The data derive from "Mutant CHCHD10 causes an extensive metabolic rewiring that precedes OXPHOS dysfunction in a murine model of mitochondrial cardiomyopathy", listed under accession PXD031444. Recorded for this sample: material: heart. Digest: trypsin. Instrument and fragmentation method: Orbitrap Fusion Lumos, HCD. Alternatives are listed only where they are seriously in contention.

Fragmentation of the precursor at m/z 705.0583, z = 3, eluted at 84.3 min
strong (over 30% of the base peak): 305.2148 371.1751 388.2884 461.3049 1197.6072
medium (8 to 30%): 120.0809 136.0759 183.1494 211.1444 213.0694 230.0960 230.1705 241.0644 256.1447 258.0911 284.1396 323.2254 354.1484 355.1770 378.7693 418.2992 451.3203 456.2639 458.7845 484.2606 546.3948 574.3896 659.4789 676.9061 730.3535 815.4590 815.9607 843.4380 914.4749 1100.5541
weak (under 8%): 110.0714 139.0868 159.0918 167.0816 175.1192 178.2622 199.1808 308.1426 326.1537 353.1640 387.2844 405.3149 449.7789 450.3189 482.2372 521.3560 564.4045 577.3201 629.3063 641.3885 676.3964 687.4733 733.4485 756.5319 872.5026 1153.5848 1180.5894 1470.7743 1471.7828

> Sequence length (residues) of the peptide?
It has 15 residues.

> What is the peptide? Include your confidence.
C[Carbamidomethyl]PLLK[TMTpro]PWALTFSYGR
Match confidence: near certain

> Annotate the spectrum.
| m/z | ion |
|---|---|
| 120.0809 | imm(F) |
| 136.0759 | imm(Y) |
| 159.0918 | imm(W) |
| 175.1192 | y1+ |
| 183.1494 | internal PL-CO |
| 211.1444 | internal PL |
| 230.0960 | a2+ |
| 256.1447 | internal PW-CO |
| 258.0911 | b2+ |
| 284.1396 | internal PW |
| 305.2148 | cleaved tag |
| 353.1640 | b3-H2O+ |
| 355.1770 | internal PWA |
| 371.1751 | b3+ |
| 449.7789 | b5-H2O++ |
| 456.2639 | a4+ |
| 458.7845 | b5++ |
| 482.2372 | y4+ |
| 484.2606 | b4+ |
| 546.3948 | internal LK[TMTpro] |
| 629.3063 | y5+ |
| 659.4789 | internal LLK[TMTpro] |
| 730.3535 | y6+ |
| 756.5319 | internal PLLK[TMTpro] |
| 815.4590 | y11++ |
| 815.9607 | y11++ 13C |
| 843.4380 | y7+ |
| 914.4749 | y8+ |
| 1100.5541 | y9+ |
| 1180.5894 | y10-NH3+ |
| 1197.6072 | y10+ |

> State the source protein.
Fructose-bisphosphate aldolase A (Aldoa, P05064), residues 290 to 304 (shared; other genes: 2).